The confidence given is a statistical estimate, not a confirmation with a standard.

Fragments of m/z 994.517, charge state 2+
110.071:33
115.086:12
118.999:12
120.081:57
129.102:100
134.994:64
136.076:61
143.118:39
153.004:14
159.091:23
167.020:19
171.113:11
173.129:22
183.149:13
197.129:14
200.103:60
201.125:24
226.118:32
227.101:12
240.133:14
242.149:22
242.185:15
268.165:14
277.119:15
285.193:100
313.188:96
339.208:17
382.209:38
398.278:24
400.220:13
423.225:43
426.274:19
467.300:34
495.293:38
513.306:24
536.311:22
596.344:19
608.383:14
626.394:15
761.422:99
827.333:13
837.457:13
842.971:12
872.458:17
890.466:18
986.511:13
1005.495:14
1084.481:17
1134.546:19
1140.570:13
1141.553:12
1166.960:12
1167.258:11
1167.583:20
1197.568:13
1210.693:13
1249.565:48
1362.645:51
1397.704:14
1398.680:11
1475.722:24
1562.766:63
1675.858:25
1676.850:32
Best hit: AAGIISLLDEDEPQLKEF [99%]
Modified residues: none | Matched intensity: 64% | From protein: 26S proteasome non-ATPase regulatory subunit 1 (PSMD1, Q99460) | Position in protein: 5-22 | Taxon: Homo sapiens | Measured neutral mass: 1987.019 Da | Stretches of unproven order: A1-G3, P13-Q14, K16-F18
Ion assignments:
y3+: 423.225
y4+: 536.311
y6+: 761.422
y7+: 890.466
y8+: 1005.495
y9+: 1134.546
y10+: 1249.565
y11+: 1362.645
y12+: 1475.722
y13+: 1562.766
y14+: 1675.858
b3+: 200.103
b4+: 313.188
b5+: 426.274
b6+: 513.306
b7+: 626.394
y2-H2O+: 277.119
y7-H2O+: 872.458
b6-H2O+: 495.293
b7-H2O+: 608.383
a2+: 115.086
a4+: 285.193
a5+: 398.278
internal GI-CO: 143.118
internal GI: 171.113
internal IS-CO: 173.129
internal IS: 201.125
internal PQ: 226.118
internal QL: 242.149
internal LK: 242.185
internal PQLK: 467.300
internal PQLKE: 596.344
imm(F): 120.081
y14+ isotope: 1676.850

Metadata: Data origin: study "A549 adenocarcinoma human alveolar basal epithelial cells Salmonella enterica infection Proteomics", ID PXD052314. Species listed for the study: Escherichia coli and Homo sapiens. The sample: strain: A549; material: cells. A protease was not used on the sample before the peptides were measured. The instrument in this experiment was Orbitrap Exploris 480; ions were fragmented by HCD.